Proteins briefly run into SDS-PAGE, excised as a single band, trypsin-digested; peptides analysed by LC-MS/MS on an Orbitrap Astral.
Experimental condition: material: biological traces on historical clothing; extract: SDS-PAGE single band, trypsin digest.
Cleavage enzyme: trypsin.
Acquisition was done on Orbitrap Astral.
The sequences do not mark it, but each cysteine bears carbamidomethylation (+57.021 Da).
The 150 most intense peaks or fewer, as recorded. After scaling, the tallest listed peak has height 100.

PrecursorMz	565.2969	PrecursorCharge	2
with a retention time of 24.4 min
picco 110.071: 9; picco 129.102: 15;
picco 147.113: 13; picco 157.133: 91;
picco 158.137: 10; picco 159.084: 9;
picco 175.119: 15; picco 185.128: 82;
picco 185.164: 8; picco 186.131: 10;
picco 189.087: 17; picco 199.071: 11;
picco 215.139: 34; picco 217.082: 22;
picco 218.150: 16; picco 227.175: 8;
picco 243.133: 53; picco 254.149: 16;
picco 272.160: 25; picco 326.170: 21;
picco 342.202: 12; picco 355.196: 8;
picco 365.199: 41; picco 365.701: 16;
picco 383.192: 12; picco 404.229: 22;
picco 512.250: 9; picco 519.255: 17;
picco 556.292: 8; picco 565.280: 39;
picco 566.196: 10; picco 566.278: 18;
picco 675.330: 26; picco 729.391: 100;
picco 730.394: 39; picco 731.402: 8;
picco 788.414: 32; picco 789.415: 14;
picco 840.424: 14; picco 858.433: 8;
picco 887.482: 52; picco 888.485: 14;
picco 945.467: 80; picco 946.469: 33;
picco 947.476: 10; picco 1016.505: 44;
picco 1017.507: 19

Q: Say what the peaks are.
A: 147.113 is y1+, 218.150 is y2+, 404.229 is y3+, 519.255 is y4+, 729.391 is y6+, 365.199 is y6++, 858.433 is y7+, 945.467 is y8+, 1016.505 is y9+, 185.128 is b2+, 272.160 is b3+, 129.102 is y1-H2O+, 840.424 is y7-H2O+, 254.149 is b3-H2O+, 383.192 is b4-H2O+, 157.133 is a2+, 556.292 is parent-H2O++, 189.087 is int(SE-CO), 199.071 is int(SE-H2O), 217.082 is int(SE), 326.170 is int(PLD), 512.250 is int(PLDW), 158.137 is a2+ isotope, 186.131 is b2+ isotope, 365.701 is y6++ isotope, 730.394 is y6+ isotope, 731.402 is y6+ 2nd isotope, 946.469 is y8+ isotope, 947.476 is y8+ 2nd isotope, 1017.507 is y9+ isotope

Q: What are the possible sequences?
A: LASEPLDWAK
Match probability: 0.99
Runners-up: -

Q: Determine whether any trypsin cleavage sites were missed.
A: Missed cleavages: none.

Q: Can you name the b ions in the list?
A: b2 and b3.

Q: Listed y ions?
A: y1, y2, y3, y4, y6, y7, y8 and y9.